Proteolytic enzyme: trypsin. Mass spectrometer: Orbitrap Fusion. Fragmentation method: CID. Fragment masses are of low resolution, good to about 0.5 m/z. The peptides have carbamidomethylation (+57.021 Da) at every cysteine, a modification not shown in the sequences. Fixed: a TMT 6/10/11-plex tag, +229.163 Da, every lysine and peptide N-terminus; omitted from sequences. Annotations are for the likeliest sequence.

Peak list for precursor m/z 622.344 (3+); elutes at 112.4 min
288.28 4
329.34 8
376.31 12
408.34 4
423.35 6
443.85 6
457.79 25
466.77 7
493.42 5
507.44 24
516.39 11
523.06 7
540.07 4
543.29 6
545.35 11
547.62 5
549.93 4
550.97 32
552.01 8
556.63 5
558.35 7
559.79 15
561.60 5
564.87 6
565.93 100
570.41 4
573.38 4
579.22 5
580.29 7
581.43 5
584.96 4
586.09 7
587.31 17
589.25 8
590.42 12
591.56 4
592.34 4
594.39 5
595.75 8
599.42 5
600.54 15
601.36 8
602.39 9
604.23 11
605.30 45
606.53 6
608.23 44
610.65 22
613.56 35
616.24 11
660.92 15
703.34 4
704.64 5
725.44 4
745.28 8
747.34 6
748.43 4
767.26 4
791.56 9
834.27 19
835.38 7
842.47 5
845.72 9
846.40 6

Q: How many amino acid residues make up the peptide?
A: 15 amino acid residues.

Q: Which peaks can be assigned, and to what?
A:
288.28 → y2+ +LR
545.35 → y4+ +EQ
616.24 → y5+ +A
747.34 → y6+ +M
834.27 → y7+ +S
329.34 → b1+ +V
516.39 → b8++
559.79 → b9++ +S
660.92 → b11++ +MA
565.93 → y10-H2O++
602.39 → b4-H2O+
457.79 → b7-H2O++
507.44 → b8-H2O++
550.97 → b9-H2O++
845.72 → b6+ or b14++
748.43 → y6+ M+1
835.38 → y7+ M+1

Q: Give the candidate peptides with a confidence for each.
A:
1. VPPPPQSVSMAEQLR | almost certain, 99%

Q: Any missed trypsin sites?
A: No missed sites.

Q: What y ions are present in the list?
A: y2, y4, y5, y6 and y7.

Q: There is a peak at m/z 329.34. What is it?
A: The signal at m/z 329.34 corresponds to b1+, namely the first residue (V), charge 1+.

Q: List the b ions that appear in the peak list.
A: b1, b8, b9 and b11.